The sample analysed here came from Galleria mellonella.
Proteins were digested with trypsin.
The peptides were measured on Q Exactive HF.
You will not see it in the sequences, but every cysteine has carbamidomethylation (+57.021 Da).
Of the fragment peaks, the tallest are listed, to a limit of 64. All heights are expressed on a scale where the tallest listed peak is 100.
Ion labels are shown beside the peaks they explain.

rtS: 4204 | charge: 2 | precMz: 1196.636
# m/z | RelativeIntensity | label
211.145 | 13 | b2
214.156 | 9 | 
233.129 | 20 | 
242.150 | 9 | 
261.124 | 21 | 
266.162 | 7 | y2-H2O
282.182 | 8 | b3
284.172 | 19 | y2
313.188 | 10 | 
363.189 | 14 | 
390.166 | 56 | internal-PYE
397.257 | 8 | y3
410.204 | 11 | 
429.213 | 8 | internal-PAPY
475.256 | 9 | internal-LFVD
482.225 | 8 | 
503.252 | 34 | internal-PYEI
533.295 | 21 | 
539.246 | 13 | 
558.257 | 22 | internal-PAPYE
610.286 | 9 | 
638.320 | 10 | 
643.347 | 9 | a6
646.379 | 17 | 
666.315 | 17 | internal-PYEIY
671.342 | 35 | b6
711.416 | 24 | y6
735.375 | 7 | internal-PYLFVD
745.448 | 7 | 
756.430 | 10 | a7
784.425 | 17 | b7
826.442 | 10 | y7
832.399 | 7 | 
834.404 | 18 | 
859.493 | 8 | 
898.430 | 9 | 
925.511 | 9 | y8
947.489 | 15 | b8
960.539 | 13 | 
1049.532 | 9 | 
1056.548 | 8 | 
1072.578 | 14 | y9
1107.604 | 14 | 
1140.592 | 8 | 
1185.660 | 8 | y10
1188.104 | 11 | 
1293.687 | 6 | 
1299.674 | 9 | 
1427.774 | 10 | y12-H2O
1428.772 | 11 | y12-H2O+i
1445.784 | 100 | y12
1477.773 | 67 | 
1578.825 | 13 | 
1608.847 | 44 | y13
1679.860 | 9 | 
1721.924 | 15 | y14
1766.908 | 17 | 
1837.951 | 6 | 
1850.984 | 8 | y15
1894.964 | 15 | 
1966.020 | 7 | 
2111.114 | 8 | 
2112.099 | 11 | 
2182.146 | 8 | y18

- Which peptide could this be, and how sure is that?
  IPAPYEIYPYLFVDSNILHK
Probability: 0.99

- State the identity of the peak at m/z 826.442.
  The ion y7 gives the peak at m/z 826.442; it corresponds to the last 7 residues (DSNILHK), charge 1+.

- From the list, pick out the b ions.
  b2, b3, b6, b7 and b8.